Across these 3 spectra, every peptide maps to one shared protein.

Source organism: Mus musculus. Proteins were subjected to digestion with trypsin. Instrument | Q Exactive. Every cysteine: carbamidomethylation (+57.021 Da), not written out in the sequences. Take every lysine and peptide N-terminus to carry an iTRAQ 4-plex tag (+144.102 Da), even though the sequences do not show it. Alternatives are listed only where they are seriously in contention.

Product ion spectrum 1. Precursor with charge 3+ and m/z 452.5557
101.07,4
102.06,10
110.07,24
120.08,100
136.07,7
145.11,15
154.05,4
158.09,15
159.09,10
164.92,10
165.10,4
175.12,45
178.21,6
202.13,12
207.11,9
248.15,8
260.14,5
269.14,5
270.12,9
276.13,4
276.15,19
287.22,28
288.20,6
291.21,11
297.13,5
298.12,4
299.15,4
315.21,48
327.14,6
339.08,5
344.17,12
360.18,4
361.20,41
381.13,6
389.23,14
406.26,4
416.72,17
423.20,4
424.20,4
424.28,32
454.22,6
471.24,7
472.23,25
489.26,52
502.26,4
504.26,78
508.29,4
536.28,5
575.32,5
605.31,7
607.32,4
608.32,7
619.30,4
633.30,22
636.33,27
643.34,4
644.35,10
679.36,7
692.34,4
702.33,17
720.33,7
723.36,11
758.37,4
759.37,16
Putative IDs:
  MLDESFQWR | 0.99
Marked peaks: y1 (175.12) | y2 (361.20) | y3 (489.26) | y4 (636.33) | y5 (723.36) | b1 (276.15) | b2 (389.23) | b3 (504.26) | b4 (633.30) | b5 (720.33) | y1-NH3 (158.09) | y2-NH3 (344.17) | y3-H2O (471.24) | y3-NH3 (472.23) | y4-NH3 (619.30) | b5-H2O (702.33) | a1 (248.15) | a4 (605.31) | a5 (692.34) | internal-FQ (276.13) | Imm-Q (101.07) | Imm-E (102.06) | Imm-F (120.08) | Imm-W (159.09) | intact tag (145.11)

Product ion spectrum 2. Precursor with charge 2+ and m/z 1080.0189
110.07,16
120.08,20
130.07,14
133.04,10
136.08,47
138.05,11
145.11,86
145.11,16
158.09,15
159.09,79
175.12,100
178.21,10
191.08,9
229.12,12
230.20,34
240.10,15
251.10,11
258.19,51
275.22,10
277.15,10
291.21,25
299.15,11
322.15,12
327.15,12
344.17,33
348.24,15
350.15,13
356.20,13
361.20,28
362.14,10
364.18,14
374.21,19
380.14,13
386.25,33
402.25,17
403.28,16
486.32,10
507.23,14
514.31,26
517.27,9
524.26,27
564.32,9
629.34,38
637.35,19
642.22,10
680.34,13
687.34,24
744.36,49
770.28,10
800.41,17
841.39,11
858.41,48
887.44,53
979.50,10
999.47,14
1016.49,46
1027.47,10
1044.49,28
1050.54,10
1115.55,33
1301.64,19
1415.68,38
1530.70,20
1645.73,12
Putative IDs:
  LQQDDNWVESYLYWR | 0.99
Marked peaks: y1 (175.12) | y2 (361.20) | y3 (524.26) | y4 (637.35) | y5 (800.41) | y6 (887.44) | y7 (1016.49) | y8 (1115.55) | y9 (1301.64) | y10 (1415.68) | y11 (1530.70) | y12 (1645.73) | b1 (258.19) | b2 (386.25) | b3 (514.31) | b4 (629.34) | b5 (744.36) | b6 (858.41) | b7 (1044.49) | y1-NH3 (158.09) | y2-NH3 (344.17) | y3-NH3 (507.23) | b6-NH3 (841.39) | b7-NH3 (1027.47) | a1 (230.20) | a3 (486.32) | internal-VE (229.12) | internal-SY (251.10) | internal-YL (277.15) | internal-YW-CO (322.15) | internal-YW (350.15) | internal-ESY-H2O (362.14) | internal-SYL (364.18) | internal-ESY (380.14) | Imm-Y (136.08) | Imm-W (159.09) | intact tag (145.11)

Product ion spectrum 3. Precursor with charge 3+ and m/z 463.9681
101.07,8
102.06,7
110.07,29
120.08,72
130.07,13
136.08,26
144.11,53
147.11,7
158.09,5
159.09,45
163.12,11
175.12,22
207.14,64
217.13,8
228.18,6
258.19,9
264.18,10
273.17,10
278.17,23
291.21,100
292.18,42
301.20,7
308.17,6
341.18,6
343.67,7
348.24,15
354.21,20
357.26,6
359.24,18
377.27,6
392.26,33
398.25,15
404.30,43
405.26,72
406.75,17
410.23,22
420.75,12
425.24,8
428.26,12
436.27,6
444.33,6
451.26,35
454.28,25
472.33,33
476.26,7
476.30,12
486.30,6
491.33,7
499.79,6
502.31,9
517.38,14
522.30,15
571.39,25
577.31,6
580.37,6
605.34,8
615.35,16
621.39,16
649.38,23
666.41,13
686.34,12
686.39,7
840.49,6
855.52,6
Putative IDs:
  TLIVLTNVTK | 0.99
Marked peaks: y1 (291.21) | y2 (392.26) | y3 (491.33) | b2 (359.24) | b3 (472.33) | b4 (571.39) | a3 (444.33)

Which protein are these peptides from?
Motile sperm domain-containing protein 2 (Mospd2, Q9CWP6).

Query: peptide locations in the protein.
LQQDDNWVESYLYWR (40-54), MLDESFQWR (64-72), TLIVLTNVTK (348-357).

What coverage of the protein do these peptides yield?
Residues covered: 34; residues in the protein: 518; coverage: 7%.